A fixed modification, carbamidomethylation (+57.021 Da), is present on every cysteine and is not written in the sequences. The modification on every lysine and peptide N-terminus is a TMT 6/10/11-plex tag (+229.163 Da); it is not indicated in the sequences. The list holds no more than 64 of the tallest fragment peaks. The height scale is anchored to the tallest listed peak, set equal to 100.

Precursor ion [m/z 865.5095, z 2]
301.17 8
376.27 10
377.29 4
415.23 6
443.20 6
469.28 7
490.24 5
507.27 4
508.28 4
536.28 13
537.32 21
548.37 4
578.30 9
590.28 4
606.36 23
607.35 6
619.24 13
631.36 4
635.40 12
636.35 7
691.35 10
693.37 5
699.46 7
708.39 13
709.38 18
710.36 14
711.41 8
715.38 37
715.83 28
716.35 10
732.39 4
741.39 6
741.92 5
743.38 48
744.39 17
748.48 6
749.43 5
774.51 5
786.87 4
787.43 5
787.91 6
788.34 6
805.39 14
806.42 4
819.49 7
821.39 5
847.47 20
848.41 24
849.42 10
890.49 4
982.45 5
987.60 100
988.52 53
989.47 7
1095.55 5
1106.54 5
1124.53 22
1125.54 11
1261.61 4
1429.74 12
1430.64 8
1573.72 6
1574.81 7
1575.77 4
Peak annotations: 376.27 is y1 +K, 548.37 is y3 +TA, 635.40 is y4 +S, 748.48 is y5 +I, 819.49 is y6 +A, 890.49 is y7 +A, 987.60 is y8 +P, 1124.53 is y9 +H, 1261.61 is y10 +H, 631.36 is y10 2+, 1429.74 is y12 +PA, 715.83 is y12 2+, 301.17 is b1 +A, 469.28 is b3 +PA, 606.36 is b4 +H, 743.38 is b5 +H, 982.45 is b8 +PAA, 1095.55 is b9 +I, 578.30 is a4, 377.29 is y1 isotope, 607.35 is b4 isotope, 744.39 is b5 isotope, 988.52 is y8 isotope, 1125.54 is y9 isotope, 1430.64 is y12 isotope
Peptide: APAHHPAAISTAK, 99%
PTMs: only the fixed ones
Elemental formula: C72[13C]8H130N20[15N]2O20
Monoisotopic mass: 1729.0041 Da
Error: +0.2 ppm
Backbone bonds with an ion: 10 of 12
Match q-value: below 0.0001
Order not fixed by the main ion series: P2-A3, T11-A12

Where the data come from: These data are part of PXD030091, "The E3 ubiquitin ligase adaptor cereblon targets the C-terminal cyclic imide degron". The study covers Homo sapiens and Bos taurus. Experimental condition: strain: HEK293T; material: cells. Cleavage enzyme: trypsin. Instrument used: Orbitrap Fusion Lumos. Fragmentation used: CID. The fragment scans are low resolution (about ±0.5 m/z).